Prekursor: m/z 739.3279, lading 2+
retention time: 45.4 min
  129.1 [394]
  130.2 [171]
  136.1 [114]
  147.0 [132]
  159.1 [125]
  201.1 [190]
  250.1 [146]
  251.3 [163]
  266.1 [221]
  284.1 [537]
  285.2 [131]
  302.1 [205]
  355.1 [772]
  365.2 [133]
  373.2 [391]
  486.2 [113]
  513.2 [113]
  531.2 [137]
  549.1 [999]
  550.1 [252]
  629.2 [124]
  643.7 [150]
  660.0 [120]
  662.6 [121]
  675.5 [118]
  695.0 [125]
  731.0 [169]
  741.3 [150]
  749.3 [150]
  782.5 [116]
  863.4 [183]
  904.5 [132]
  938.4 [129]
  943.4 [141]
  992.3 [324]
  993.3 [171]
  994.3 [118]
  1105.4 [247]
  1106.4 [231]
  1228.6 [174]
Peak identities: 147.0: y1 +K, 250.1: y2 +C, 365.2: y3 +D, 549.1: y5 +PS, 749.3: y7 +AE, 863.4: y8 +N, 992.3: y9 +E, 1105.4: y10 +I, 201.1: b2 +[Acetyl]-AS, 302.1: b3 +T, 373.2: b4 +A, 486.2: b5 +I, 1228.6: b12, 129.1: y1-H2O, 531.2: y5-H2O, 284.1: b3-H2O, 355.1: b4-H2O, 550.1: y5 isotope, 993.3: y9 isotope
Peptide matches: {"[Acetyl]-ASTAIENAEPSDCK": "confident"}
Mods: acetylation on the N-terminus | Molecular formula: C59H96N16O26S | Monoisotopic mass: 1476.6402 Da | Mass error: +0.7 ppm | Matched intensity: 65% | Cleavages seen: 10 of 13 | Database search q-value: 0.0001 | Neutral mass: 1476.641 Da

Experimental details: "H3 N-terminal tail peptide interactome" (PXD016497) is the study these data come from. Biological source: Xenopus laevis. Recorded for this sample: material: egg extract; extract: biotinylated H3.3 N-terminal tail peptide pull-down, streptavidin beads. Digested with trypsin. How were the spectra acquired? On Orbitrap Fusion, using HCD. Fragment masses are of low resolution, good to about 0.5 m/z.